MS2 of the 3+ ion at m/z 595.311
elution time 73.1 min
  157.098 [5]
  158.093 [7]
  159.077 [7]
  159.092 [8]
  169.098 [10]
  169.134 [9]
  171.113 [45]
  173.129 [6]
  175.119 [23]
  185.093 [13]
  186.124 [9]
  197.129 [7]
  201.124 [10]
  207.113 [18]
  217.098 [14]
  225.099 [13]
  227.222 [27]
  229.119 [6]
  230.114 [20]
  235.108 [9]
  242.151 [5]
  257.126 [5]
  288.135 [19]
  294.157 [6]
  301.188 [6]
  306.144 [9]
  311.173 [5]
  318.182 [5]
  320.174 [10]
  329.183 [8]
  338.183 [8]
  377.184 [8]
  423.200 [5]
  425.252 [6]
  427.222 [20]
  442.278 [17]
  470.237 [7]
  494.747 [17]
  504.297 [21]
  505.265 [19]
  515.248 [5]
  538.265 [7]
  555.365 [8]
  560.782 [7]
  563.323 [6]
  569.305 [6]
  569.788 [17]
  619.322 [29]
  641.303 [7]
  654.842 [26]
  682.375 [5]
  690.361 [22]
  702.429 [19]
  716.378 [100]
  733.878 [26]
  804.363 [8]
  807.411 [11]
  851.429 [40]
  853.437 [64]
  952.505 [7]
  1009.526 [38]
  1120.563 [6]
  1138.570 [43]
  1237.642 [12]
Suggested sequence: AVFSAAVEGVHPDMVVR
P(correct): 0.99
Mods: none
Molecular formula: C79H126N22O23S
Calculated mass: 1782.9087 Da
Matched intensity: 70%
Bonds covered: 13 of 16
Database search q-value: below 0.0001
Source protein: Glycerate kinase (glyctk, Q08BL7)
Position in protein: 10-26
Protein's organism: Danio rerio
Precursor neutral mass: 1782.911 Da
Order taken from the database: A1-V2, M14-V16
Fragment ions: 175.12: y1+, 504.30: y4+, 619.32: y5+, 716.38: y6+, 853.44: y7+, 427.22: y7++, 952.51: y8+, 1009.53: y9+, 505.27: y9++, 1138.57: y10+, 569.79: y10++, 1237.64: y11+, 654.84: y12++, 690.36: y13++, 733.88: y14++, 807.41: y15++, 171.11: b2+, 318.18: b3+, 158.09: y1-NH3+, 1120.56: y10-H2O+, 560.78: y10-H2O++, 157.10: internal GV, 159.08: internal SA, 201.12: internal VE-CO, 207.11: internal FS-CO, 217.10: internal FS-H2O, 229.12: internal VE, 230.11: internal SAA, 235.11: internal FS, 242.15: internal AAV, 288.14: internal FSA-H2O, 294.16: internal GVH, 306.14: internal FSA, 329.18: internal SAAV, 377.18: internal FSAA, 423.20: internal EGVH

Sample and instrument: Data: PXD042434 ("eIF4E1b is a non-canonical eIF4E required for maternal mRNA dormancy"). Organism: Danio rerio. The study asks how the germline-specific cap-binding protein eIF4E1b stores and represses maternal mRNAs in zebrafish. Interaction partners were identified by anti-GFP immunoprecipitation with mass spectrometry from oocytes and embryos expressing GFP-tagged eIF4E1b or eIF4E1c, with wild-type lysates as bead controls. TMT proteomics of embryo stages and proteomics of mutant gonads were also performed. Digestion of the proteins employed trypsin. Spectra were acquired by HCD fragmentation.